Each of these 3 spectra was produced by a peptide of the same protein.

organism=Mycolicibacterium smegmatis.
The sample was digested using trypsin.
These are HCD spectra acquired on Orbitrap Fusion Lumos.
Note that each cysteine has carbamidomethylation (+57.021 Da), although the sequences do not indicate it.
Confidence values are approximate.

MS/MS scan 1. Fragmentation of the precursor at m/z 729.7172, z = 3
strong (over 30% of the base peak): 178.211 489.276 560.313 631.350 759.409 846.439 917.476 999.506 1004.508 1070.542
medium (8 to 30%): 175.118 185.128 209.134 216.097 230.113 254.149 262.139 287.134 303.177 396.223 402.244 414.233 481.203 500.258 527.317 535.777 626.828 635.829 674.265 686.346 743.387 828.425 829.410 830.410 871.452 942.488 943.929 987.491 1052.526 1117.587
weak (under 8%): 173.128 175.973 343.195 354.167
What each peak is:
175.118	y1
303.177	y2
402.244	y3
489.276	y4
560.313	y5
631.350	y6
759.409	y7
846.439	y8
917.476	y9
1004.508	y10
1117.587	y11
185.128	b2
414.233	b4
527.317	b5
743.387	b7
871.452	b8
942.488	b9
999.506	b10
1070.542	b11
828.425	y8-18
829.410	y8-17
396.223	b4-18
1052.526	b11-18
216.097	int SQ
230.113	int TQ
287.134	int ASQ
343.195	int TQI
Match: LATQITDQAGALSASQAASVQR (firm, 99%)

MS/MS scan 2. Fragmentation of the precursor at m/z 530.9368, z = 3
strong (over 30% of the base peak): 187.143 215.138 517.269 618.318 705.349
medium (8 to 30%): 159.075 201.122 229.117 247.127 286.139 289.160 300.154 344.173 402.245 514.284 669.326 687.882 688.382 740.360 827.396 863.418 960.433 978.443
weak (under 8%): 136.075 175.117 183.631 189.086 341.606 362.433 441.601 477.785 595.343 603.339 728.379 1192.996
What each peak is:
175.117	y1
289.160	y2
402.245	y3
517.269	y4
618.318	y5
705.349	y6
863.418	y8
978.443	y9
215.138	b2
514.284	b5
728.379	b7
344.173	y6-18^2
960.433	y9-18
595.343	b6-18
187.143	a2
159.075	int SA
189.086	int ST
201.122	int LD-28
229.117	int LD
286.139	int DAV
300.154	int LDA
Match: TLLDAVDSASTDINR (firm, 99%)

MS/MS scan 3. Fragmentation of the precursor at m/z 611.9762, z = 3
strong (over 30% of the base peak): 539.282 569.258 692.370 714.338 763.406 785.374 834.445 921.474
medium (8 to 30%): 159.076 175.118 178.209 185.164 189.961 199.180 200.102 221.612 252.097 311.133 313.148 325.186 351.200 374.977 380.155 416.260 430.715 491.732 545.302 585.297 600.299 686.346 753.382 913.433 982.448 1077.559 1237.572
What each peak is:
175.118	y1
416.260	y3
545.302	y4
692.370	y5
763.406	y6
834.445	y7
921.474	y8
585.297	b5
714.338	b6
785.374	b7
913.433	b8
982.448	b9-18
491.732	b9-18^2
159.076	a2
686.346	a6
200.102	int AQ
Match: ADRELEAQSAAFEQLR (firm, 99%)

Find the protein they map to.
Conserved transmembrane protein (MSMEI_4373, I7G5A6).

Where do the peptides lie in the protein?
LATQITDQAGALSASQAASVQR (32-53), ADRELEAQSAAFEQLR (302-317), TLLDAVDSASTDINR (414-428).

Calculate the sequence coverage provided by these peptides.
Together they cover 53 out of 680 residues (8%).